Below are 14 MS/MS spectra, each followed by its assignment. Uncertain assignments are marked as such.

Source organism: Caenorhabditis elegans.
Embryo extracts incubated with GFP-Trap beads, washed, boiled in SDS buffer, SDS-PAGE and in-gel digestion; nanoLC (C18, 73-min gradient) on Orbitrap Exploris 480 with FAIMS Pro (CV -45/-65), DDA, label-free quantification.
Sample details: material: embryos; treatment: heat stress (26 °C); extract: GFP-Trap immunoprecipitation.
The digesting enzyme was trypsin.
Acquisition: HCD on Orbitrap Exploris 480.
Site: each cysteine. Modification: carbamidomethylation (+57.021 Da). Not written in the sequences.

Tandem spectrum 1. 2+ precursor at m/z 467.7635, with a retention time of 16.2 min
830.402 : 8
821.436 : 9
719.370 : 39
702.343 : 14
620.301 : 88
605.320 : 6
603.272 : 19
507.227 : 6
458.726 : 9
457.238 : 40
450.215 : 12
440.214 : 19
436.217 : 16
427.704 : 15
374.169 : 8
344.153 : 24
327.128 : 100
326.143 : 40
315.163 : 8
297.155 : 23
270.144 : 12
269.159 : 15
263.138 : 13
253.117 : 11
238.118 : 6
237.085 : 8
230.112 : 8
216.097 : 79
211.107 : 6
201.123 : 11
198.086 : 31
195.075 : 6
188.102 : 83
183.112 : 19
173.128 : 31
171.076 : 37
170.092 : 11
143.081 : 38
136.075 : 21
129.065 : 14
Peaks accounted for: none made
Sequence: unknown
Precursor neutral mass: 933.512 Da

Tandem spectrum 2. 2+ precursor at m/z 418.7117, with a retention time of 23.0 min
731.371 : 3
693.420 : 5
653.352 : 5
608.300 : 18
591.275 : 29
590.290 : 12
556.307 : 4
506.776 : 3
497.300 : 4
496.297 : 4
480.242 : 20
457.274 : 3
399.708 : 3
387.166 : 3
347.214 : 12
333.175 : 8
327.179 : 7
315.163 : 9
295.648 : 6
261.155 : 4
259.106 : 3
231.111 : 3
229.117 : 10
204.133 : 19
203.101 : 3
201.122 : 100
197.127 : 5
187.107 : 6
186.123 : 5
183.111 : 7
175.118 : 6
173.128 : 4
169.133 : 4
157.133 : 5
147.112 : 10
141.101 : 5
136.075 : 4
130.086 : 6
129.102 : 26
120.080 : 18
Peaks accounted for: 147.112 y1 +K, 204.133 y2 +G, 333.175 y3 +E, 480.242 y4 +F, 608.300 y5 +Q, 229.117 b2 +DL, 129.102 y1-18, 130.086 y1-17, 186.123 y2-18, 187.107 y2-17, 315.163 y3-18, 590.290 y5-18, 591.275 y5-17, 295.648 y5-18^2+, 201.122 a2, 120.080 imm. F
Sequence: DLQFEGK [fairly high, 95%]
Intensity explained: 73%
Precursor neutral mass: 835.409 Da

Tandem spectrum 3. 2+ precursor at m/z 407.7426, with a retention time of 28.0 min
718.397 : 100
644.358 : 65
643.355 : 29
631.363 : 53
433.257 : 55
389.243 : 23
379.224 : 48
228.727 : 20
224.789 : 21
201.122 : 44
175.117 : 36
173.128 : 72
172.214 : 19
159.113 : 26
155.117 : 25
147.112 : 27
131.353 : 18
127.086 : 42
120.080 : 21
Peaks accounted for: none made
Sequence: unknown
Precursor neutral mass: 813.471 Da

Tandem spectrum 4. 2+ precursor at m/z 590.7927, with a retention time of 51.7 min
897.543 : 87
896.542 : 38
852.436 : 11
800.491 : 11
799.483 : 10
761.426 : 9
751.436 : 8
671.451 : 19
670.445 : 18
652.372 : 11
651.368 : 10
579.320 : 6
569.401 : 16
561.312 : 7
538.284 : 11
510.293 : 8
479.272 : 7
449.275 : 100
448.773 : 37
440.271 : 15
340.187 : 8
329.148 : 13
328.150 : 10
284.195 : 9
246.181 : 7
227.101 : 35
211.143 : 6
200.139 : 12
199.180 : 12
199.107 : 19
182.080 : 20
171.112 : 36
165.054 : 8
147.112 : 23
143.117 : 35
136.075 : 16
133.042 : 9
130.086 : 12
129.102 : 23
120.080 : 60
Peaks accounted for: 182.080 y1 +Y, 329.148 y2 +F, 579.320 b5, 852.436 b7 +IC, 561.312 b5-18, 200.139 a2, 120.080 imm. F, 133.042 imm. C(cam), 136.075 imm. Y
Sequence: NLLHTICFY [low, 55%]; else none of these [low, 45%]
Precursor neutral mass: 1179.571 Da

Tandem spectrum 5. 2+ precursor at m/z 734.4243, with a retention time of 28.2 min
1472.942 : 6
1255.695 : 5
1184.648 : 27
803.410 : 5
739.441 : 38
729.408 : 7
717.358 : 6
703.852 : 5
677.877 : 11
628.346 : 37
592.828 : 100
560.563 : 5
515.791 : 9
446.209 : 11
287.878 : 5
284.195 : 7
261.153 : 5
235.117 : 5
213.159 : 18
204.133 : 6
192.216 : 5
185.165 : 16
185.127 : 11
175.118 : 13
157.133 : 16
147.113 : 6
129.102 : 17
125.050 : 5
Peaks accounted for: 175.118 y1 +R, 739.441 y7, 515.791 y10^2+ +GPH, 1184.648 y12 +PG, 592.828 y12^2+, 1255.695 y13 +A, 628.346 y13^2+, 677.877 y14^2+ +V, 213.159 b2 +IV, 284.195 b3 +A, 729.408 b8, 185.165 a2, 235.117 int(PH)
Sequence: IVAPGGPHPPGTIVR [fairly high, 90%]
Intensity explained: 72%
Precursor neutral mass: 1466.834 Da

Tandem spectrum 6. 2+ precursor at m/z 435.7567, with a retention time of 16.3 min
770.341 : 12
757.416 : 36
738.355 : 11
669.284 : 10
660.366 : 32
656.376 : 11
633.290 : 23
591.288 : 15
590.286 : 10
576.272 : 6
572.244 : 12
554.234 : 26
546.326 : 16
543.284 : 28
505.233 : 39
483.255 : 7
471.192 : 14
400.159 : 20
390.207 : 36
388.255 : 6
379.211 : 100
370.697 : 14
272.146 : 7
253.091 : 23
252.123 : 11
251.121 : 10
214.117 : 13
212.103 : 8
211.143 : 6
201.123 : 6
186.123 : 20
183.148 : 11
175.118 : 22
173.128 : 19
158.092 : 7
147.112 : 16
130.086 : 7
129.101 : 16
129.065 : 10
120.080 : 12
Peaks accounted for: 147.112 y1 +K, 388.255 y3 +LQ, 546.326 y5 +SA, 660.366 y6 +N, 757.416 y7 +P, 379.211 y7^2+, 211.143 b2 +LP, 483.255 b5 +NSA, 129.101 y1-18, 130.086 y1-17, 370.697 y7-17^2+, 183.148 a2
Sequence: LPNSALQK [fairly high, 85%]; else none of these [very low, 15%]
Intensity explained: 38%
Precursor neutral mass: 869.499 Da

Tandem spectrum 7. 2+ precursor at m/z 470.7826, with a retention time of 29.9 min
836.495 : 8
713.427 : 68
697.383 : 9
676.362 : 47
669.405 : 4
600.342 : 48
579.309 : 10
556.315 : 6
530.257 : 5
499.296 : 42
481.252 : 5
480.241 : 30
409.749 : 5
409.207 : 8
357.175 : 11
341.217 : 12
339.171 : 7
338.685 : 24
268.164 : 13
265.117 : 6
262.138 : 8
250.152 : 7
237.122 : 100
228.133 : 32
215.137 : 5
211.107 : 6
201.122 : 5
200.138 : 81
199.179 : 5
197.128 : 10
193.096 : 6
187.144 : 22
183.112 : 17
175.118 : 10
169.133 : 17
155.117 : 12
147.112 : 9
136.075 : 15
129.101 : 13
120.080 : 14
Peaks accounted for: 175.118 y1 +R, 499.296 y4 +PVQ, 250.152 y4^2+, 600.342 y5 +T, 713.427 y6 +L, 228.133 b2 +NL, 341.217 b3 +L, 211.107 b2-17, 200.138 a2, 169.133 int(PV-28), 187.144 int(LT-28), 197.128 int(PV), 215.137 int(LT)
Sequence: NLLTPVQR [medium, 70%]; else none of these [very low, 30%]
Precursor neutral mass: 939.551 Da

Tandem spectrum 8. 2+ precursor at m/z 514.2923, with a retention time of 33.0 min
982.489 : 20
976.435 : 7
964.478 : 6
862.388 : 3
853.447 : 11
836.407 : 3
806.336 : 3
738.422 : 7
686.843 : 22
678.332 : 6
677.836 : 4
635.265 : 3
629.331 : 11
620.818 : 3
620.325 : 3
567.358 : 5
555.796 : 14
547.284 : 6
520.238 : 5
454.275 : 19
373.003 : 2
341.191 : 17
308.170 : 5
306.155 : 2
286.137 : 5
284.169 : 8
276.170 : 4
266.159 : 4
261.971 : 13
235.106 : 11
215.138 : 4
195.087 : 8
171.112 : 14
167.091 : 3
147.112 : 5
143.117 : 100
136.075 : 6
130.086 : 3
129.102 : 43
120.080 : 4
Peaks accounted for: none made
Sequence: unassigned
Precursor neutral mass: 1026.570 Da

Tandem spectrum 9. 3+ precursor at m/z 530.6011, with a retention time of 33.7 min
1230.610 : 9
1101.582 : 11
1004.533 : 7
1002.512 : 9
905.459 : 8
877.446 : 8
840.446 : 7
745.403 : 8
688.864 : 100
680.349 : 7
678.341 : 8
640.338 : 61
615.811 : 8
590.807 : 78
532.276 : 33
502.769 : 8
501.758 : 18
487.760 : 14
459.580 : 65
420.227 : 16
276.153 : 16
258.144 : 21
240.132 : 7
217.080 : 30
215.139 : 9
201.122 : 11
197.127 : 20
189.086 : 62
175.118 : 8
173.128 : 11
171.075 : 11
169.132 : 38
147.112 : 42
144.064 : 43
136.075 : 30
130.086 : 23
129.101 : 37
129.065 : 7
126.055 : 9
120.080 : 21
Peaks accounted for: none made
Sequence: no peptide assigned
Precursor neutral mass: 1588.781 Da

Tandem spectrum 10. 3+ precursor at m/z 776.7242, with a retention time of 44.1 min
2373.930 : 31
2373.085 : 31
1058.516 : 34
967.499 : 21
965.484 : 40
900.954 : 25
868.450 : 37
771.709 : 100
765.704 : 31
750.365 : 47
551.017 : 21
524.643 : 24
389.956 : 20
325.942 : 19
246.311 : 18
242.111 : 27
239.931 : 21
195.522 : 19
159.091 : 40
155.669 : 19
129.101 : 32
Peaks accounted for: none made
Sequence: no peptide assigned
Precursor neutral mass: 2327.151 Da

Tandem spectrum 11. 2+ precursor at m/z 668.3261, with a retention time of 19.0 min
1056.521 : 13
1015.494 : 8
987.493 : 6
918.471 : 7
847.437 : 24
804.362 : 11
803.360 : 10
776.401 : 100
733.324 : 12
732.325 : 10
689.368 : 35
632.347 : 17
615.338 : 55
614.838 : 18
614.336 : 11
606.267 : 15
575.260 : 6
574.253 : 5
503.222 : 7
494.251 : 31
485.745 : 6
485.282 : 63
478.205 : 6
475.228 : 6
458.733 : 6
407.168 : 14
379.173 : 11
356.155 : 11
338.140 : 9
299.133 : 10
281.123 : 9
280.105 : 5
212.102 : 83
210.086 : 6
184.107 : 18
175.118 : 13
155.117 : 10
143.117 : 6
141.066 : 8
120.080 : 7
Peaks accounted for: none made
Sequence: not identified
Precursor neutral mass: 1334.638 Da

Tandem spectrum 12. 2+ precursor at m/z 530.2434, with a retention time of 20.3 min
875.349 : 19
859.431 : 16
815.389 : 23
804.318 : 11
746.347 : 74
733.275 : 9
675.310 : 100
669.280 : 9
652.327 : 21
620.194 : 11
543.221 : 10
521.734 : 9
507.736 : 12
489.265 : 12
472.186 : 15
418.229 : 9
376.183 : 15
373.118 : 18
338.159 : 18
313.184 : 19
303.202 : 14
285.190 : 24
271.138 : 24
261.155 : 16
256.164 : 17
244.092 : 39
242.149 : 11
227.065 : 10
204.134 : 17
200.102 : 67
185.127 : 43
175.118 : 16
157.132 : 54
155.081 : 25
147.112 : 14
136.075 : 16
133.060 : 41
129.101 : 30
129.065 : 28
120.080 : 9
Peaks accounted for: 147.112 y1 +K, 261.155 y2 +N, 376.183 y3 +D, 489.265 y4 +I, 652.327 y5 +Y, 815.389 y6 +Y, 244.092 b2 +DQ, 129.101 y1-18, 227.065 b2-17, 136.075 imm. Y
Sequence: DQYYIDNK selected as M+1 [fairly high, 90%]
Intensity explained: 21%
Precursor neutral mass: 1058.472 Da (M+1 peak)

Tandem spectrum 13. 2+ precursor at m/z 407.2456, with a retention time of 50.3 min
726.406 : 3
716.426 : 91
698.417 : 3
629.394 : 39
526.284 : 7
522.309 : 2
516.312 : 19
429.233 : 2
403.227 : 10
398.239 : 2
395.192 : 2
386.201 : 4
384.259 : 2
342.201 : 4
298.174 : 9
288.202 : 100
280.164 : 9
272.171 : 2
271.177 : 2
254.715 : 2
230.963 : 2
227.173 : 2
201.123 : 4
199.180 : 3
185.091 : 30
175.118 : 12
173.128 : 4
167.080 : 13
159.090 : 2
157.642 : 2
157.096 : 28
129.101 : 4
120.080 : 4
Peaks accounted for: 175.118 y1 +R, 288.202 y2 +L, 516.312 y4 +VE, 201.123 b2 +SI, 298.174 b3 +P, 526.284 b5 +VE, 271.177 y2-17, 280.164 b3-18, 173.128 a2, 398.239 precursor-18^2+, 342.201 int(VEL)
Sequence: SIPVELR [low, 45%]; else none of these [low, 55%]
Precursor neutral mass: 812.477 Da

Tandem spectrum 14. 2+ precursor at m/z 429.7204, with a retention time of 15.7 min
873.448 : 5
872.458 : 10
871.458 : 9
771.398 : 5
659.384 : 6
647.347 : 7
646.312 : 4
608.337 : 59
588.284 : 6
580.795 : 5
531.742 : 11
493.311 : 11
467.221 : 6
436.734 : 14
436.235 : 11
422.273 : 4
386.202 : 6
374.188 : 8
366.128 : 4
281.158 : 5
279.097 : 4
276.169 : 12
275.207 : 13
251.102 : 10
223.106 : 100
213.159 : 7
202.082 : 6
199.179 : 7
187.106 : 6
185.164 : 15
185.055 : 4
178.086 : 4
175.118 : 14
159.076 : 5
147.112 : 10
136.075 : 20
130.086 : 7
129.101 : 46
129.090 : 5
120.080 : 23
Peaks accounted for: 147.112 y1 +K, 493.311 y4 +KAF, 608.337 y5 +D, 771.398 y6 +Y, 386.202 y6^2+, 251.102 b2 +SY, 366.128 b3 +D, 129.101 y1-18, 130.086 y1-17, 276.169 y2-18, 223.106 a2, 279.097 int(YD), 120.080 imm. F, 136.075 imm. Y
Sequence: SYDKAFK [medium, 65%]; else none of these [very low, 35%]
Precursor neutral mass: 857.426 Da